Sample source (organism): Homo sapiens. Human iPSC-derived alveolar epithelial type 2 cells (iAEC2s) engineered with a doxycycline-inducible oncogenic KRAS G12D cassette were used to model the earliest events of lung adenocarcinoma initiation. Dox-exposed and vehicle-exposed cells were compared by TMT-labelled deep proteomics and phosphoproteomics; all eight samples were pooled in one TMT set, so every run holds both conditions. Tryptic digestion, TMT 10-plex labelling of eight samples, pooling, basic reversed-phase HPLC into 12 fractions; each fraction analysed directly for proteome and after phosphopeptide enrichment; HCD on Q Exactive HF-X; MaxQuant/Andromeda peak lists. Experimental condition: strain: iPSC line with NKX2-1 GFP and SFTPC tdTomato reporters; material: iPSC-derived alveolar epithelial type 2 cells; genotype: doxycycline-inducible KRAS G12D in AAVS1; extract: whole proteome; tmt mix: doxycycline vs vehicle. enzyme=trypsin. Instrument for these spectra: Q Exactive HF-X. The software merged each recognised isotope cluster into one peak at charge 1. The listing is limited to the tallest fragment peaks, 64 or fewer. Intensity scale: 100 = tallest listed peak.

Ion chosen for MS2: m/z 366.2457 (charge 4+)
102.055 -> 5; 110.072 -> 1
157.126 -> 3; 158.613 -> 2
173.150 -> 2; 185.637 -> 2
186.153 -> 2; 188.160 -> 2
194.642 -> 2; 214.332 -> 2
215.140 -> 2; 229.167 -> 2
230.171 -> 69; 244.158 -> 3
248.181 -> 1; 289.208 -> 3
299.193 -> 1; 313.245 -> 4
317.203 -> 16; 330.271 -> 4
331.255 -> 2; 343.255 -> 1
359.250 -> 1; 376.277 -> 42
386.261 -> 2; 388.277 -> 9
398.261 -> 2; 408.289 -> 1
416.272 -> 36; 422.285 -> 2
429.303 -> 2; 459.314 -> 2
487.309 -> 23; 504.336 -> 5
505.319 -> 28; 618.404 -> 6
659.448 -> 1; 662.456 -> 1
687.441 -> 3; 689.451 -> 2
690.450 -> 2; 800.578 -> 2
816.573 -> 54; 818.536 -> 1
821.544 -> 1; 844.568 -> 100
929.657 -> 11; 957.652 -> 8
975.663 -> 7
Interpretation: [TMT6plex]-SVAK[TMT6plex]LEK[TMT6plex] (prob. 99%)
Bond coverage: 6 of 6
Measured neutral mass: 1460.954 Da
Fragment matches:
102.055 -> 5 immonium E; 110.072 -> 1 ?
157.126 -> 3 ?; 158.613 -> 2 ?
173.150 -> 2 ?; 185.637 -> 2 ?
186.153 -> 2 ?; 188.160 -> 2 ?
194.642 -> 2 ?; 214.332 -> 2 ?
215.140 -> 2 ?; 229.167 -> 2 ?
230.171 -> 69 whole tag; 244.158 -> 3 y2-H2O^2
248.181 -> 1 ?; 289.208 -> 3 a1
299.193 -> 1 ?; 313.245 -> 4 ?
317.203 -> 16 b1; 330.271 -> 4 ?
331.255 -> 2 ?; 343.255 -> 1 ?
359.250 -> 1 y1-NH3; 376.277 -> 42 y1
386.261 -> 2 ?; 388.277 -> 9 a2
398.261 -> 2 b2-H2O; 408.289 -> 1 ?
416.272 -> 36 b2; 422.285 -> 2 ?
429.303 -> 2 int(AK[TMT6plex]); 459.314 -> 2 a3
487.309 -> 23 b3; 504.336 -> 5 ?
505.319 -> 28 y2; 618.404 -> 6 y3
659.448 -> 1 ?; 662.456 -> 1 ?
687.441 -> 3 ?; 689.451 -> 2 ?
690.450 -> 2 ?; 800.578 -> 2 ?
816.573 -> 54 a4; 818.536 -> 1 ?
821.544 -> 1 ?; 844.568 -> 100 b4
929.657 -> 11 a5; 957.652 -> 8 b5
975.663 -> 7 y4